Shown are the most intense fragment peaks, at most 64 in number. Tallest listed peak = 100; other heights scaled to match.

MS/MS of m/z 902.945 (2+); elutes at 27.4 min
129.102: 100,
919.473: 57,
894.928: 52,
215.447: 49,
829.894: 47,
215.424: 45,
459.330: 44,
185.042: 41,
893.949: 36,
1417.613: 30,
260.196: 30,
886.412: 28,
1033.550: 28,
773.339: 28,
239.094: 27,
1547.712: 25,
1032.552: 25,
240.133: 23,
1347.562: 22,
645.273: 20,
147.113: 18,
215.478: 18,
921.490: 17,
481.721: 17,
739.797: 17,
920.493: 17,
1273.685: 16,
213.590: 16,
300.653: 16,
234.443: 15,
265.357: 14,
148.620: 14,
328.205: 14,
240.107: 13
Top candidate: KEEEEQLSEEDAKLK (99%)
PTMs: none
Molecular formula: C75H125N19O32
Calculated mass: 1803.8738 Da
Intensity explained: 53%
Bonds covered: 7 of 14
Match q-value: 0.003
Organism: Saccharomyces cerevisiae
Neutral mass: 1803.875 Da
Order taken from the database: K1-E5, S8-D11
Assignments:
147.113  y1
260.196  y2
459.330  y4
919.473  y8
1032.552  y9
645.273  b5
773.339  b6
886.412  b7
1417.613  b12
829.894  b14^2+
129.102  y1-H2O
240.133  b2-H2O
893.949  prec-H2O^2+
1033.550  y9 isotope

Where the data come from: Source species: Saccharomyces cerevisiae. Protease: trypsin. Note that the data were acquired on Q Exactive HF-X with HCD fragmentation.